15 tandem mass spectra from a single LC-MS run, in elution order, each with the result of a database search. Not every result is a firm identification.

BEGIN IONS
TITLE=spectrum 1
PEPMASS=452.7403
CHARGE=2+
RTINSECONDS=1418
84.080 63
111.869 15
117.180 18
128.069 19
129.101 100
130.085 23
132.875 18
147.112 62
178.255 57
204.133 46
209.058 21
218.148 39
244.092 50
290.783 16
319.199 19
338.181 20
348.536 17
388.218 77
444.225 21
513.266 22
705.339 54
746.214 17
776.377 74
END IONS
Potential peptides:
1. KAAAEDTAK (confidence 0.99)
Chemical formula: C37H65N11O15 | Share of listed intensity explained: 52% | Order not shown by the fragments: A3-D6
Peak identities: y1 = 147.112, y2 = 218.148, y3 = 319.199, y7 = 705.339, y8 = 776.377, y1-H2O = 129.101, y1-NH3 = 130.085, parent-NH3++ = 444.225, immonium K-NH3 = 84.080

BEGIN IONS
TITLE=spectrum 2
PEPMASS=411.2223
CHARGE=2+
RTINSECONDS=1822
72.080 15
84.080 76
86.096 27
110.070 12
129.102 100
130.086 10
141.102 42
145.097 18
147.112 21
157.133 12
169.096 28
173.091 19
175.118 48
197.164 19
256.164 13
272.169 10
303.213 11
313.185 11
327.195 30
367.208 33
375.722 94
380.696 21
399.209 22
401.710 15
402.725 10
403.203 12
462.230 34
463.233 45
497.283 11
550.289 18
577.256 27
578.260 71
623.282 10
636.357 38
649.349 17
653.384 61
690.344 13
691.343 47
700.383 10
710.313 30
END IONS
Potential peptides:
1. TAVASTSGK (confidence 0.90)
Chemical formula: C33H60N10O14 | Share of listed intensity explained: 25% | Order not shown by the fragments: T1-A2, A4-G8
Peak identities: y1 = 147.112, y6 = 550.289, y7 = 649.349, b2 = 173.091, y1-H2O = 129.102, y1-NH3 = 130.086, a2 = 145.097, immonium V = 72.080, immonium K-NH3 = 84.080

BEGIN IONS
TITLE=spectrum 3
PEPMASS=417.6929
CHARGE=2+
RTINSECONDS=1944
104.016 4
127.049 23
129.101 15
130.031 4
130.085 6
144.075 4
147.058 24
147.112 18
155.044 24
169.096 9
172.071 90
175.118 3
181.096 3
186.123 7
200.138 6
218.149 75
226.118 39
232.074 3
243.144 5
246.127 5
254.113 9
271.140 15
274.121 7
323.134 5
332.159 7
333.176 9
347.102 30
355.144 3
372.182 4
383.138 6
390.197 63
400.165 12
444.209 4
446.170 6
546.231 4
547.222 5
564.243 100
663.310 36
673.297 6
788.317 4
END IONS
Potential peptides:
1. GNVC[+71.0371]GDAK (confidence 0.90)
Peak identities: y1 = 147.112, y2 = 218.149, y3 = 333.176, y4 = 390.197, y5 = 564.243, y6 = 663.310, y6++ = 332.159, b2 = 172.071, b3 = 271.140, y1-H2O = 129.101, y1-NH3 = 130.085, y2-H2O = 200.138, y5-H2O = 546.231, y5-NH3 = 547.222, b2-NH3 = 155.044, b3-NH3 = 254.113, a2 = 144.075, a3 = 243.144, C[+71.0371]G internal = 232.074, VC[+71.0371]-CO internal = 246.127, VC[+71.0371] internal = 274.121, C[+71.0371]GD internal = 347.102, VC[+71.0371]GD internal = 446.170

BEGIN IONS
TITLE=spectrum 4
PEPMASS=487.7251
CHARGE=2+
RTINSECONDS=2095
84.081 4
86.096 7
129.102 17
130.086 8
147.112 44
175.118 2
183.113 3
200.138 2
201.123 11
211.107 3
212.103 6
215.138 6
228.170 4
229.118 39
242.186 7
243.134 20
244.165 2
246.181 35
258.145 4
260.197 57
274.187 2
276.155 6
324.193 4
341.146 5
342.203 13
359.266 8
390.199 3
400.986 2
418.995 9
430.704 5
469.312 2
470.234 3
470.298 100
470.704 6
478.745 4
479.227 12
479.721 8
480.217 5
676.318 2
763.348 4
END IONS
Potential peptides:
1. NPSEEAAEK (confidence 0.99)
Chemical formula: C39H63N11O18 | Share of listed intensity explained: 21% | Order not shown by the fragments: E4-A7
Peak identities: y1 = 147.112, y2 = 276.155, y6 = 676.318, y7 = 763.348, y8++ = 430.704, b2 = 212.103, y1-H2O = 129.102, y1-NH3 = 130.086, y2-H2O = 258.145, immonium K-NH3 = 84.081

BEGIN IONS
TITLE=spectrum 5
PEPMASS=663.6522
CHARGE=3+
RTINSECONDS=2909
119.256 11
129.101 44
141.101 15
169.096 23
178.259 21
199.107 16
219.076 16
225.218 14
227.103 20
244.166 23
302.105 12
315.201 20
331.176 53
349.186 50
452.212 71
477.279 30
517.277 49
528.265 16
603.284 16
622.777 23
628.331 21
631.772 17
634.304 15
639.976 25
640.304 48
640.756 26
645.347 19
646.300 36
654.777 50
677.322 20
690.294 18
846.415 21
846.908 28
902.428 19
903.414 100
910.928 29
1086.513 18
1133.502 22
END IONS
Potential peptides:
1. APESTLKETEPENNNTSK (confidence 0.90)
Chemical formula: C81H133N23O35 | Share of listed intensity explained: 41% | Order not shown by the fragments: A1-P2, S4-K7, T9-E10, P11-E12, N13-K18
Peak identities: y6 = 677.322, y8 = 903.414, y8++ = 452.212, y10 = 1133.502, y11++ = 631.772, y15++ = 846.415, y16++ = 910.928, b2 = 169.096, b10 = 1086.513, y1-H2O = 129.101, y11-H2O++ = 622.777, y16-NH3++ = 902.428, a2 = 141.101, PESTL internal = 528.265

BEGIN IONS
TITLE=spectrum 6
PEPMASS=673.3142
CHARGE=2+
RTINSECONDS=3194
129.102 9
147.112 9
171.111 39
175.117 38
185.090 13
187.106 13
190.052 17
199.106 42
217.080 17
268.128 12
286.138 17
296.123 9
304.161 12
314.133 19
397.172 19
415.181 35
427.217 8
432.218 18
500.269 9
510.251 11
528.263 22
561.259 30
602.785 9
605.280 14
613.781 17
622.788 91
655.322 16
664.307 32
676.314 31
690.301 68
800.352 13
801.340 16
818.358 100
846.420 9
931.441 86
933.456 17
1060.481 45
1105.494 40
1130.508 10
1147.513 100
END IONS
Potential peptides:
1. TPSELQEEQER (confidence 0.99)
Chemical formula: C54H88N16O24 | Share of listed intensity explained: 83% | Order not shown by the fragments: none
Peak identities: y1 = 175.117, y2 = 304.161, y3 = 432.218, y4 = 561.259, y5 = 690.301, y6 = 818.358, y7 = 931.441, y8 = 1060.481, y9 = 1147.513, y10++ = 622.788, b2 = 199.106, b3 = 286.138, b4 = 415.181, b5 = 528.263, y6-H2O = 800.352, y6-NH3 = 801.340, y10-H2O++ = 613.781, b3-H2O = 268.128, b4-H2O = 397.172, b5-H2O = 510.251, a2 = 171.111, a5 = 500.269, parent-H2O++ = 664.307, PS internal = 185.090, SE internal = 217.080, PSE-H2O internal = 296.123, PSE internal = 314.133, PSEL internal = 427.217

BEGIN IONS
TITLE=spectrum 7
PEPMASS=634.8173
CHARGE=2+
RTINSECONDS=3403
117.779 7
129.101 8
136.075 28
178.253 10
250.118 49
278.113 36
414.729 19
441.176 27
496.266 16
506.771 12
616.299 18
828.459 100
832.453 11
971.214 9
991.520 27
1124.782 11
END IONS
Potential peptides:
1. NYYPVEEARK (confidence 0.60)
Peak identities: y7 = 828.459, y7++ = 414.729, y8 = 991.520, y8++ = 496.266, b2 = 278.113, b3 = 441.176, y1-H2O = 129.101, a2 = 250.118, immonium Y = 136.075

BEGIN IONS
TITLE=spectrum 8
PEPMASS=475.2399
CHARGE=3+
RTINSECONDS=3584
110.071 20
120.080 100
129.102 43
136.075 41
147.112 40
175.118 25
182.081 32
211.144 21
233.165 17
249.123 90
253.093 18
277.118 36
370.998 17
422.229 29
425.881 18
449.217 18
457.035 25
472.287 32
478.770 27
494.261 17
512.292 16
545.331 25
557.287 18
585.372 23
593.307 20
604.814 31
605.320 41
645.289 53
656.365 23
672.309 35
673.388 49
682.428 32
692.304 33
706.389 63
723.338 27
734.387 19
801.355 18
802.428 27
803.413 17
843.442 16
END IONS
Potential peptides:
1. NTHDLHLRPGTY (confidence 0.99)
Chemical formula: C62H94N20O19 | Share of listed intensity explained: 27% | Order not shown by the fragments: N1-T2, H3-D4, P9-T11
Peak identities: y1 = 182.081, y5 = 593.307, y6 = 706.389, y7 = 843.442, y7++ = 422.229, y8++ = 478.770, y10++ = 604.814, b8++ = 494.261, immonium H = 110.071, immonium Y = 136.075, y10++ isotope = 605.320

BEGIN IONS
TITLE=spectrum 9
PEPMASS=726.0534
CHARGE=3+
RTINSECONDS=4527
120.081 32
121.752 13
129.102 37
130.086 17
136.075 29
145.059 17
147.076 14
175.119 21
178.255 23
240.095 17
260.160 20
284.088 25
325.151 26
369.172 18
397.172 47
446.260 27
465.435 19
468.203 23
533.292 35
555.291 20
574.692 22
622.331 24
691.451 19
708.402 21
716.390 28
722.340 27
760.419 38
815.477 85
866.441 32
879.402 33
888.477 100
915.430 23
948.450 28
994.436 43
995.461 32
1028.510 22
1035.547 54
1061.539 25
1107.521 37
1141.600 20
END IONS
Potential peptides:
1. VLKEQC[+71.0371]QGALFGAVQSPTTK (confidence 0.90)
Peak identities: y4 = 446.260, y5 = 533.292, y7 = 760.419, y9 = 888.477, y10 = 1035.547, b9 = 1028.510, b10 = 1141.600, y1-H2O = 129.102, y1-NH3 = 130.086, immonium F = 120.081

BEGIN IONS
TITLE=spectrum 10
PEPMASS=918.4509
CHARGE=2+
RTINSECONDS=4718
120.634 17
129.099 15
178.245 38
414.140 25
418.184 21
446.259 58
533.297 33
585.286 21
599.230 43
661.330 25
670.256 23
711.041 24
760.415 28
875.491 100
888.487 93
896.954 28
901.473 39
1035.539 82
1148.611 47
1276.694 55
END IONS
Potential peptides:
1. EQC[+71.0371]QGALFGAVQSPTTK (confidence 0.90)
Peak identities: y4 = 446.259, y5 = 533.297, y7 = 760.415, y9 = 888.487, y10 = 1035.539, y11 = 1148.611, y13 = 1276.694, b3-H2O = 414.140, b5-H2O = 599.230, b6-H2O = 670.256

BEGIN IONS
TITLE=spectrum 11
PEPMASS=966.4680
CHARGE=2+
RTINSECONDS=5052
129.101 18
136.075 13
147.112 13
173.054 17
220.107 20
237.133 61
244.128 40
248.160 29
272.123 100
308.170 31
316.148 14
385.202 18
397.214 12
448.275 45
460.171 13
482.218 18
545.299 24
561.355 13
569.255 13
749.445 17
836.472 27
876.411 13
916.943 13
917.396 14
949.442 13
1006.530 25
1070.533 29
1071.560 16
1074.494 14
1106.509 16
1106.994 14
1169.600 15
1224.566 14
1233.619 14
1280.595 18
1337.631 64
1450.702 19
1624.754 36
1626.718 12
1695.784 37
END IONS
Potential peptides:
1. VHAC[+71.0371]IGGTSFVEDAEGLR (confidence 0.90)
Peak identities: y5 = 545.299, y12 = 1280.595, y13 = 1337.631, y14 = 1450.702, y15 = 1624.754, y16 = 1695.784, y17++ = 916.943, b2 = 237.133, b3 = 308.170, b4 = 482.218, b16-H2O = 1626.718
Likely co-fragmented peptide: DGVLDSVTDQDSKDSTYSM[Oxidation]SSTLSLTK/3 at m/z 966.11, with y1 = 147.112, b2 = 173.054, y2 = 248.160, b3 = 272.123, y4 = 448.275, y5 = 561.355, y8 = 836.472, y10 = 1070.533

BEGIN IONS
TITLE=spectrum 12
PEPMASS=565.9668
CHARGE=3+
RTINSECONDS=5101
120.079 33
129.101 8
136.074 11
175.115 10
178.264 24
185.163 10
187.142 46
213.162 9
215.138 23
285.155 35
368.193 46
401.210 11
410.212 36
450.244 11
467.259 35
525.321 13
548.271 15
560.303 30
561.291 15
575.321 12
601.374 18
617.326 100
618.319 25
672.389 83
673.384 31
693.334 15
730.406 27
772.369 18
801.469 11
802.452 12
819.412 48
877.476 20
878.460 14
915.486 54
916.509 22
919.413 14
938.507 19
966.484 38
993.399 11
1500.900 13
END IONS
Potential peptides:
1. RPIASFM[Oxidation]FLGPTGTGK (confidence 0.90)
Chemical formula: C77H122N20O21S | Share of listed intensity explained: 42% | Order not shown by the fragments: R1-F6, P11-K16
Peak identities: y6 = 560.303, y7 = 617.326, y8 = 730.406, y9 = 877.476, b6 = 672.389, b7 = 819.412, b7++ = 410.212, b8 = 966.484, y1-H2O = 129.101, b7-H2O++ = 401.210, immonium F = 120.079

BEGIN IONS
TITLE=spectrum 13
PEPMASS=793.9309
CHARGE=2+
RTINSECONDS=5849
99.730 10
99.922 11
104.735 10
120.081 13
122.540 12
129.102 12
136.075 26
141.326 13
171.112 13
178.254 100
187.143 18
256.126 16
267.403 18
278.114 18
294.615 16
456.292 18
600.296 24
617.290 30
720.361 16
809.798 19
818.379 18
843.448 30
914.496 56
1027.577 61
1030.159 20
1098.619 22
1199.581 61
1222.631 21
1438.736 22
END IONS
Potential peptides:
1. IFNNAIALLPETDR (confidence 0.90)
Chemical formula: C71H115N19O22 | Share of listed intensity explained: 25% | Order not shown by the fragments: I1-N4, A7-L9, P10-R14
Peak identities: y5 = 617.290, y8 = 914.496, y9 = 1027.577, y10 = 1098.619, immonium F = 120.081

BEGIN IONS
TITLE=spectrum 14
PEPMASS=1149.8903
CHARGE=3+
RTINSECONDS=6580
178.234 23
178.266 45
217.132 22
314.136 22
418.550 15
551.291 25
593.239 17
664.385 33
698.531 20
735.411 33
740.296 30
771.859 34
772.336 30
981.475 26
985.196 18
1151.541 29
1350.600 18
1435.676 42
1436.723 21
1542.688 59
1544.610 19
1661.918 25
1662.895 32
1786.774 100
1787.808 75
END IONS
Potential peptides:
1. HINSVLAGDQDIGDLLPFPTDTFQLFDEC[+71.0371]R (confidence 0.60)
Peak identities: y4 = 593.239, y5 = 740.296, y12 = 1542.688, y12++ = 771.859, b5 = 551.291, b6 = 664.385, b7 = 735.411, b14 = 1435.676, PTD internal = 314.136

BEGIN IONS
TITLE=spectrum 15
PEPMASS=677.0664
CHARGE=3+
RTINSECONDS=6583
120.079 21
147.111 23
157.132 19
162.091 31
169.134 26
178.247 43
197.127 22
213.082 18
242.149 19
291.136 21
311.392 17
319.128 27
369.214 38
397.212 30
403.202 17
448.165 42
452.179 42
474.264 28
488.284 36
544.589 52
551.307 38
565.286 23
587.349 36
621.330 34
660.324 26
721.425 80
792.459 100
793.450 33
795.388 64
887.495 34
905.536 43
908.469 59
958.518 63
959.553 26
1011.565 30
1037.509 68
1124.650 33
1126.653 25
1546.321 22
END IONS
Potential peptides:
1. IGAVFVPVGGGGLIAGIGAYLK (confidence 0.90)
Chemical formula: C97H157N23O24 | Share of listed intensity explained: 30% | Order not shown by the fragments: I1-A3, V4-F5, P7-G12, G16-L21
Peak identities: y1 = 147.111, y7 = 721.425, y8 = 792.459, y9 = 905.536, b3 = 242.149, b5 = 488.284, b6 = 587.349, b12 = 1011.565, b13 = 1124.650, immonium F = 120.079

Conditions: Yeast (Saccharomyces cerevisiae) strains expressing HA-tagged Tom40 or a Tom40-18 variant were compared with a pdr5-deletion strain carrying the empty p426-ADH vector, four replicates each. The design likely probes proteins associated with the mitochondrial outer membrane translocase Tom40. Sample conditions: organism: Saccharomyces cerevisiae. Peptides were generated by digestion with trypsin. Fragmentation by HCD.